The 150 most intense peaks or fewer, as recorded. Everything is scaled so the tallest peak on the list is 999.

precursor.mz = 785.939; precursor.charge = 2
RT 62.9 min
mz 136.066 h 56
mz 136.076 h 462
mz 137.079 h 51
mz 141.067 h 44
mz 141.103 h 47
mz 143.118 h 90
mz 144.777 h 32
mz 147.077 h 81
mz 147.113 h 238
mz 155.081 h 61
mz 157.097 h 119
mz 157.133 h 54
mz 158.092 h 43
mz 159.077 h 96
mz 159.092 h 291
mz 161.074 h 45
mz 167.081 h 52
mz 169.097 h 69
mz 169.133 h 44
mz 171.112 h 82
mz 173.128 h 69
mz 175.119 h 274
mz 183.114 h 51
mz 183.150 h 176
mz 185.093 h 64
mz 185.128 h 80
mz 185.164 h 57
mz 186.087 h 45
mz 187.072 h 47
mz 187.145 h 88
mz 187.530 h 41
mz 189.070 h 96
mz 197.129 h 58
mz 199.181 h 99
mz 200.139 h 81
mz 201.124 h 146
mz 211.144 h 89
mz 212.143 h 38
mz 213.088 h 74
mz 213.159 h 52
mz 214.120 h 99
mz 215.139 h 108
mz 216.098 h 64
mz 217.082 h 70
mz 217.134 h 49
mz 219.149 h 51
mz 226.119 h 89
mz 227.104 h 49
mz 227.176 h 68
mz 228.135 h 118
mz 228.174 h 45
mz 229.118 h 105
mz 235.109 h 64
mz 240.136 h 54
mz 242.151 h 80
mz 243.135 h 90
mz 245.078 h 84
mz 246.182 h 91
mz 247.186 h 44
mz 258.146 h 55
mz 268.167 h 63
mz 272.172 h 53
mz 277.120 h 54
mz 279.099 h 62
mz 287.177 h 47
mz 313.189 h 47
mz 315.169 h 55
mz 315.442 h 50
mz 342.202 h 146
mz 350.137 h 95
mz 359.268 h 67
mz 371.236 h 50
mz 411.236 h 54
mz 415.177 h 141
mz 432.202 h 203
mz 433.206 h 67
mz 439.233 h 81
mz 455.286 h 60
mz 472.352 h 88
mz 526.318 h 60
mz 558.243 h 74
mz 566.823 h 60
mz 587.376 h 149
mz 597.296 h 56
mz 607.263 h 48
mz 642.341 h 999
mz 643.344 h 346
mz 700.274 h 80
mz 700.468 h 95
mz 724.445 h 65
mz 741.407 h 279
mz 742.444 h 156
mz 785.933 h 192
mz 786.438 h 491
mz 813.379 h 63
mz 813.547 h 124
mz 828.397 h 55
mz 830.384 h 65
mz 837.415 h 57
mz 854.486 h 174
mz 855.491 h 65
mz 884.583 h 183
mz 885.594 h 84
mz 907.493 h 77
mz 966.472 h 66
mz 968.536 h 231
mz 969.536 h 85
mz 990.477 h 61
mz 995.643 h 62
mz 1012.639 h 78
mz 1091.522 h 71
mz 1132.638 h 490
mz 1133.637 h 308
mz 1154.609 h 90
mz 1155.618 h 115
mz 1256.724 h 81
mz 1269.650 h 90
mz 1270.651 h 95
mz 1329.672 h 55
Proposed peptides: {"GVGTDEQALIDIIVK": "90%"}
Explained intensity: 13% | Bonds covered: 12 of 14 | Residues whose order the peaks leave open: G1-V2, D5-E6
Identified fragments:
  147.113 y(1)
  157.097 b(2)
  214.120 b(3)
  228.174 y(2)-18
  246.182 y(2)
  315.169 b(4)
  359.268 y(3)
  472.352 y(4)
  587.376 y(5)
  700.468 y(6)
  813.547 y(7)
  884.583 y(8)
  885.594 y(8) isotope
  966.472 b(10)-18
  1012.639 y(9)
  1256.724 y(11)

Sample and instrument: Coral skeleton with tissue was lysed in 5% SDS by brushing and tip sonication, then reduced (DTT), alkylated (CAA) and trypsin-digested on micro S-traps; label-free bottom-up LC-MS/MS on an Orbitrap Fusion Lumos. The sample: organism: Pseudodiploria strigosa; material: coral nubbin (tissue with skeleton). Proteins were subjected to digestion with trypsin. Data were collected on Orbitrap Fusion Lumos.